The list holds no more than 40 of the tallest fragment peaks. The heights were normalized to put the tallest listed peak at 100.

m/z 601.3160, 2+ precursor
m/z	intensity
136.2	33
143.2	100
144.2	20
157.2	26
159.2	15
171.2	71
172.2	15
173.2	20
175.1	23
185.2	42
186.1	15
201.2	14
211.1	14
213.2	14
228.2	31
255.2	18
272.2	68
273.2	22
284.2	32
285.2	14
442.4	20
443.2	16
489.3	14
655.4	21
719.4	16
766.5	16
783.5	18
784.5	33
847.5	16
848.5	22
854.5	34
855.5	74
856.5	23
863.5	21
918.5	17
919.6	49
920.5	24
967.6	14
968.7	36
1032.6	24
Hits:
* AVIAEEM(+15.99)GLPR - 0.99
PTMs: oxidation on M7; Theoretical neutral mass: 1200.6173 Da; Intensity explained: 35%; Bond coverage: 6 of 10; Protein's organism: Apis mellifera; Stretches of unproven order: A1-V2, E5-M7, G8-L9
Annotated peaks: a2 at 143.2, y1-H2O at 157.2, b2 at 171.2, y1 at 175.1, y2-NH3 at 255.2, y2 at 272.2, b3 at 284.2, y4 at 442.4, y7 at 847.5, y8 at 918.5

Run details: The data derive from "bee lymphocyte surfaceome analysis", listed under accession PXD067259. Biological source: Apis mellifera. Conditions of this sample: material: hemocytes; extract: cell-surface tryptic shaving peptides. Digestion protease: trypsin. The spectra come from Orbitrap Exploris 240, and fragmentation was by HCD. Fragment tolerance: 0.5 m/z.